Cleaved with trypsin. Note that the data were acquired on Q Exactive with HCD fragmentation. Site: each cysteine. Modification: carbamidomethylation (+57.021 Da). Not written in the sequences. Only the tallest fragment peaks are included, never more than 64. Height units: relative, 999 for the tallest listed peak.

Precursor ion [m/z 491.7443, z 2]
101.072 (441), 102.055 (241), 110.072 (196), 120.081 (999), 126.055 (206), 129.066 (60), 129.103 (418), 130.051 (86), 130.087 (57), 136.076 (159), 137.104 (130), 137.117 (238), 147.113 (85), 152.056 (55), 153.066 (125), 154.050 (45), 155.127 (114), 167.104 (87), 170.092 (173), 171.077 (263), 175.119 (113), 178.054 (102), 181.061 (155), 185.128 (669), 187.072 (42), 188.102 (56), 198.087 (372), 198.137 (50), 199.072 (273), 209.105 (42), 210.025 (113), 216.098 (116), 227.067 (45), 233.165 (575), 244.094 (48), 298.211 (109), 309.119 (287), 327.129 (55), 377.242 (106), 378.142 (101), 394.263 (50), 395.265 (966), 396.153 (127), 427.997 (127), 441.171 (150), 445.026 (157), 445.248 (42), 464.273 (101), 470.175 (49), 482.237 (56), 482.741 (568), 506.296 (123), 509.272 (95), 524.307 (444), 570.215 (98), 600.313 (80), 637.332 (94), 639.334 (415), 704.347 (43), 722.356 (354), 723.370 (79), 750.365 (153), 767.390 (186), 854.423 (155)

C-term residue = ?
Arginine, symbol R.

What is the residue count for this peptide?
The peptide is 8 residues long.

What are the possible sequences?
- QSQDEPLR(+10.01)	very high

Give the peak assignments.
101.072 is a1+ | 102.055 is imm E | 185.128 is y1+ | 188.102 is a2+ | 198.087 is b2-H2O+ | 199.072 is b2-NH3+ | 216.098 is b2+ | 244.094 is internal QD | 298.211 is y2+ | 327.129 is b3-NH3+ | 395.265 is y3+ | 441.171 is b4-H2O+ | 482.741 is precursor-H2O++ | 506.296 is y4-H2O+ | 524.307 is y4+ | 570.215 is b5-H2O+ | 639.334 is y5+ | 750.365 is y6-NH3+ | 767.390 is y6+ | 854.423 is y7+

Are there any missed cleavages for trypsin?
No missed cleavages.

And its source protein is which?
TAR DNA-binding protein 43 (TARDBP, Q13148, Homo sapiens), residues 182 to 189.

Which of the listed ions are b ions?
b2.

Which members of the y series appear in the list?
y1, y2, y3, y4, y5, y6 and y7.